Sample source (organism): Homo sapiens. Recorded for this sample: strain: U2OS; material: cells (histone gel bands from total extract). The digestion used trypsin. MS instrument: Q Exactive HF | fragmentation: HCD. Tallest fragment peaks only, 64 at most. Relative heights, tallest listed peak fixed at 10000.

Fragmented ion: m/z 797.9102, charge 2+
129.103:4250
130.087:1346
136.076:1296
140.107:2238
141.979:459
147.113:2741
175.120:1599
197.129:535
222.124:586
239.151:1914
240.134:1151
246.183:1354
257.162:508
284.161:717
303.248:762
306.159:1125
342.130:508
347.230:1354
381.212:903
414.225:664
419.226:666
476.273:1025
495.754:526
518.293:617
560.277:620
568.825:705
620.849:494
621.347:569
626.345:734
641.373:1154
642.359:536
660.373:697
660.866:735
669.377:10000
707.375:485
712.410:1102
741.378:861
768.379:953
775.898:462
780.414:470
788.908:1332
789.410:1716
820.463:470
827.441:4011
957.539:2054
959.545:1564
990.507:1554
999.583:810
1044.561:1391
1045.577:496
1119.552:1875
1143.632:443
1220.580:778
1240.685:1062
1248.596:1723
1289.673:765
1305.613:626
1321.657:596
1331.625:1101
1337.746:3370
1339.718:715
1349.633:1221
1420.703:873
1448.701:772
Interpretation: VRQASVADYEETVK
Assignment confidence: very strong, 99%
Other contenders: none
Mods: none | Elemental formula: C68H111N19O25 | Precursor error: +3.8 ppm | Intensity explained: 45% | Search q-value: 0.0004 | Species: Homo sapiens | Measured neutral mass: 1593.806 Da | Residues whose order the peaks leave open: V1-V6
Ion assignments: y1-H2O+ = 129.103 | y1-NH3+ = 130.087 | immonium Y = 136.076 | y1+ = 147.113 | b2-NH3+ = 239.151 | y2+ = 246.183 | y3+ = 347.230 | b8++ = 414.225 | y4+ = 476.273 | b9++ = 495.754 | b10++ = 560.277 | b6+ = 641.373 | b7+ = 712.410 | y6+ = 768.379 | p-H2O++ = 788.908 | p-H2O++ iso1 = 789.410 | b8+ = 827.441 | b9+ = 990.507 | b10+ = 1119.552 | b11+ = 1248.596 | b12-H2O+ = 1331.625 | b12+ = 1349.633 | a13+ = 1420.703 | b13+ = 1448.701